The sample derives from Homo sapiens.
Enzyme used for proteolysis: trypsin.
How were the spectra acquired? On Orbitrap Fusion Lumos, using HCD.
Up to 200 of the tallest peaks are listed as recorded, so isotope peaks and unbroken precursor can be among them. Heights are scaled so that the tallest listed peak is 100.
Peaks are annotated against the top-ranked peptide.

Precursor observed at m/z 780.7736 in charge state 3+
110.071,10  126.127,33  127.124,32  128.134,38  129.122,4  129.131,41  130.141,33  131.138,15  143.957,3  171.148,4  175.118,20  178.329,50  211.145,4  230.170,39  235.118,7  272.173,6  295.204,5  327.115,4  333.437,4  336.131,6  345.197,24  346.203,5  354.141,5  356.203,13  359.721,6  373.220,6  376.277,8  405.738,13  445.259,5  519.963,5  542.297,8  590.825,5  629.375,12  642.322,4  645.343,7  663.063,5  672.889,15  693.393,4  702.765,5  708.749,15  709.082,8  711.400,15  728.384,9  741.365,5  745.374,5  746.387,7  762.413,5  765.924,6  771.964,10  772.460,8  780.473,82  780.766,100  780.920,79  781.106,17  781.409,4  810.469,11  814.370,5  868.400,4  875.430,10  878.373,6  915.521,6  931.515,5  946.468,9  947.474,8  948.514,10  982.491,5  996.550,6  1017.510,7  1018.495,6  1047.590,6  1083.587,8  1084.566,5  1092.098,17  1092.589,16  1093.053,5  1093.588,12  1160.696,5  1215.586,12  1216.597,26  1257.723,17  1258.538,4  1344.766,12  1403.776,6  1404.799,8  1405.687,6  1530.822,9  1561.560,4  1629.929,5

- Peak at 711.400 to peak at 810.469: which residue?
  The spacing comes out at 99.069. That corresponds to valine (V), residue mass 99.068.

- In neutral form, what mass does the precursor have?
  Applying (m/z − 1.00728) × 3 yields 2339.299 Da.

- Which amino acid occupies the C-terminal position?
  R (arginine).

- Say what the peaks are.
  110.071 → immonium H
126.127 → tag reporter
127.124 → tag reporter
128.134 → tag reporter
129.131 → tag reporter
130.141 → tag reporter
131.138 → tag reporter
175.118 → y1
230.170 → tag ion
295.204 → y3^2
336.131 → b3-H2O
354.141 → b3
356.203 → b4^2
359.721 → y4^2
405.738 → b5^2
542.297 → b7^2
590.825 → b8^2
629.375 → y9^2
663.063 → y13^3
672.889 → y10^2
693.393 → b4-H2O
708.749 → y14^3
709.082 → y14^3+i
711.400 → b4
765.924 → y11^2
780.473 → internal-HK(+229.16)VW
810.469 → b5
931.515 → y6-NH3
948.514 → y6
996.550 → b6
1047.590 → y7
1083.587 → b7
1160.696 → y8
1257.723 → y9
1344.766 → y10
1530.822 → y11
1629.929 → y12

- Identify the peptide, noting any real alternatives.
  SEHK(+229.16)VWSPLVTEEGK(+229.16)R - 99%